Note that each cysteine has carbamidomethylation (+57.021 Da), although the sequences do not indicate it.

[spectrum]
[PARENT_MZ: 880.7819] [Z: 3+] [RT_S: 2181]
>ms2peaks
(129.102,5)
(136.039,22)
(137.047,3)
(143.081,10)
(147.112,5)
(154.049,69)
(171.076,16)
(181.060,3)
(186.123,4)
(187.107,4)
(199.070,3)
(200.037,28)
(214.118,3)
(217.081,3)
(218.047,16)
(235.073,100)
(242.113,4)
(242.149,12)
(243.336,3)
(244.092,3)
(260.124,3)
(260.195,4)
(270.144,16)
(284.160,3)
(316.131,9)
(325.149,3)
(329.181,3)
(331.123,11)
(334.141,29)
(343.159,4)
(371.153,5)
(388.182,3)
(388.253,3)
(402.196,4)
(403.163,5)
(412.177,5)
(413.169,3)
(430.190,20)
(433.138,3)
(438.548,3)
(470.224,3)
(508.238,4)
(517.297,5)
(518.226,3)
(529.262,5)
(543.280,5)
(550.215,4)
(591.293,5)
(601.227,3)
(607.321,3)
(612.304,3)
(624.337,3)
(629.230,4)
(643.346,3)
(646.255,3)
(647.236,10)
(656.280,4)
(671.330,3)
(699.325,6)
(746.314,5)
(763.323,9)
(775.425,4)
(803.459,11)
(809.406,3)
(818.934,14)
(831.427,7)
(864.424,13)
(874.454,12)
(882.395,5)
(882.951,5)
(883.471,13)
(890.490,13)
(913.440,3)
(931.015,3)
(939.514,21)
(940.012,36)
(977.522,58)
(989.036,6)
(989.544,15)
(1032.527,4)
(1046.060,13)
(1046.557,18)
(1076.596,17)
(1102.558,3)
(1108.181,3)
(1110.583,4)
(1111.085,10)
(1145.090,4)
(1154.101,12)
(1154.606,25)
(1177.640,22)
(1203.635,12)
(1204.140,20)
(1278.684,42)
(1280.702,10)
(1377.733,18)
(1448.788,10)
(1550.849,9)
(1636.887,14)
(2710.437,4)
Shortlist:
* SM(+15.99)VSENVIQSTAVTTVSSGTKEQIK, probability 0.99
Modifications: oxidation on M2; Calculated mass: 2639.3324 Da; Precursor mass error: -3.2 ppm; Intensity explained: 67%
Peaks accounted for: 147.112 [y1]; 260.195 [y2]; 388.253 [y3]; 517.297 [y4]; 803.459 [y7]; 890.490 [y8]; 977.522 [y9]; 1076.596 [y10]; 1177.640 [y11]; 1278.684 [y12]; 1448.788 [y14]; 775.425 [y15(2+)]; 1636.887 [y16]; 818.934 [y16(2+)]; 939.514 [y18(2+)]; 989.036 [y19(2+)]; 1046.060 [y20(2+)]; 1110.583 [y21(2+)]; 1154.101 [y22(2+)]; 1203.635 [y23(2+)]; 235.073 [b2]; 334.141 [b3]; 550.215 [b5]; 763.323 [b7]; 129.102 [y1-18]; 874.454 [y17-17(2+)]; 1145.090 [y22-18(2+)]; 171.076 [b2-64]; 270.144 [b3-64]; 316.131 [b3-18]; 403.163 [b4-18]; 646.255 [b6-18]; 647.236 [b6-17]; 699.325 [b7-64]; 186.123 [internal-NV-28]; 187.107 [internal-VS]; 199.070 [internal-SE-18]; 214.118 [internal-NV]; 217.081 [internal-SE]; 242.113 [internal-STA-18]; 242.149 [internal-IQ]; 244.092 [internal-EN]; 260.124 [internal-STA]; 325.149 [internal-ENV-18]; 329.181 [internal-IQS]; 331.123 [internal-SEN]; 343.159 [internal-ENV]; 388.182 [internal-QSTA]; 430.190 [internal-VSEN]; 940.012 [y18(2+)+i]; 1046.557 [y20(2+)+i]; 1111.085 [y21(2+)+i]; 1154.606 [y22(2+)+i]; 1204.140 [y23(2+)+i]

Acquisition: Sampled organism(s): Homo sapiens. Fragmentation: HCD.